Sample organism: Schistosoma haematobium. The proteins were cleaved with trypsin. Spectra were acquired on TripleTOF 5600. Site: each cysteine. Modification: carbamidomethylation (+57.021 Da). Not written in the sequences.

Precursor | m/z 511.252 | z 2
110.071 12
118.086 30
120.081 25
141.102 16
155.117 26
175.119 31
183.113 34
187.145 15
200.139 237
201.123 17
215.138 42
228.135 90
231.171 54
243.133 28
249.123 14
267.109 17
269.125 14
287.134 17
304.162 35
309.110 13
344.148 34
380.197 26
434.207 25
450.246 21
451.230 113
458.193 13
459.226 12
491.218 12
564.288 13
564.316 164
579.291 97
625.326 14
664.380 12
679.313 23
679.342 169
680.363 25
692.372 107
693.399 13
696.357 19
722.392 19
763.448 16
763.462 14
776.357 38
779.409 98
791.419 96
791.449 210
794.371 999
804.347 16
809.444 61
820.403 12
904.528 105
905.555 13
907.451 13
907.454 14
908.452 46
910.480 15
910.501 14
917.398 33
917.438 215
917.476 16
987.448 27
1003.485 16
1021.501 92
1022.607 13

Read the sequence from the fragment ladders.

The precursor m/z of 511.252 at charge 2+ translates to a neutral mass of 1020.489 Da.

y series, read from the C-terminus, starting from water plus a proton (19.018):
y1 175.119: +156.101 = R
y2 304.162: +129.043 = E
y3 451.230: +147.068 = F
y4 564.316: +113.086 = L/I
y5 679.342: +115.026 = D
y6 794.371: +115.029 = D
y7 907.451: +113.080 = L/I
Step from the last y ion to MH+: 114.05 = N

b ladder (N-terminus first), start = proton (1.007):
b2 228.135: +227.128 = maybe A + R, or L/I + N, or Q + V; order not shown
b4 458.193: +230.058 = perhaps D + D

We match the spectrum to NIDDLFER, calculated mass 1020.488 Da. These steps cannot tell L from I.

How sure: 99%
Peak identities: imm. F 120.081, y1+ 175.119, a2+ 200.139, b2+ 228.135, y2-NH3+ 287.134, y2+ 304.162, internal IDD 344.148, y3-NH3+ 434.207, y3+ 451.230, b4+ 458.193, internal DDLF 491.218, y4+ 564.316, y5+ 679.342, y6-H2O+ 776.357, y6+ 794.371, y7+ 907.451, parent+ 1021.501